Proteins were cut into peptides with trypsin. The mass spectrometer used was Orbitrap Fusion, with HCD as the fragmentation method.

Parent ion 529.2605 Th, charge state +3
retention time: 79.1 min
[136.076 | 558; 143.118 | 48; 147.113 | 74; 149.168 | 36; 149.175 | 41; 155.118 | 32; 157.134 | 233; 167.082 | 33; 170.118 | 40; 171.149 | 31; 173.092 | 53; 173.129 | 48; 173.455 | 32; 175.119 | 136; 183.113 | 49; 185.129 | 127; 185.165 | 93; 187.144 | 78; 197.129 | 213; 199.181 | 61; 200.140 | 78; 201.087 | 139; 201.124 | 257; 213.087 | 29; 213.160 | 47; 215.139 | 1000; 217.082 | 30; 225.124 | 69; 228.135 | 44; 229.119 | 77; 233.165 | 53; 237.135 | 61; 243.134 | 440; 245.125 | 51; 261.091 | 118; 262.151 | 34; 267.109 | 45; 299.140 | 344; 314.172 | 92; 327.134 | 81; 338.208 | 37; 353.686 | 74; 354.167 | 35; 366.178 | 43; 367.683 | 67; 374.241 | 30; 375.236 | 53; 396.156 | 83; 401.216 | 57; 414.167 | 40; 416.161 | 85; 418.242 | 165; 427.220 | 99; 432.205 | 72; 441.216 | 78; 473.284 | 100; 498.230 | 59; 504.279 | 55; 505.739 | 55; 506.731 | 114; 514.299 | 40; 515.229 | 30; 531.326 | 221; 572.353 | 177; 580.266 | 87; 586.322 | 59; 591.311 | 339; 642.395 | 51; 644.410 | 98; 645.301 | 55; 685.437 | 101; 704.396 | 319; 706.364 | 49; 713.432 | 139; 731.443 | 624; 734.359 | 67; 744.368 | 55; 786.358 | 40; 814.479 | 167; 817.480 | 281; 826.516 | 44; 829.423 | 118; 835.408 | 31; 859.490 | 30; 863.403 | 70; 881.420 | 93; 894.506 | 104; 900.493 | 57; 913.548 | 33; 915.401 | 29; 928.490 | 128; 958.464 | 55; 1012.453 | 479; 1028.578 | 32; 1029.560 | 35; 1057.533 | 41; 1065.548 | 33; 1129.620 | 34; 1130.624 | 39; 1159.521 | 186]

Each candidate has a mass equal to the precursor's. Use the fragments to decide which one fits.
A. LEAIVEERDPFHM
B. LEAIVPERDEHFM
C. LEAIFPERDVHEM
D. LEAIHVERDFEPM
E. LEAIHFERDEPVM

Answer C: LEAIFPERDVHEM. Matches (b and y ions) = 4 for A, 4 for B, 10 for C, 4 for D and 4 for E.

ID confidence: 99%
Peak assignments:
- a2, 215.139
- b2-H2O, 225.124
- b2, 243.134
- y2-H2O, 261.091
- b3, 314.172
- internal-VHE, 366.178
- y3, 416.161
- internal-PERD, 498.230
- y8²⁺, 506.731
- y4, 515.229
- y9²⁺, 580.266
- internal-PERDVH, 734.359
- y6, 786.358
- y7, 915.401
- y8, 1012.453
- y9, 1159.521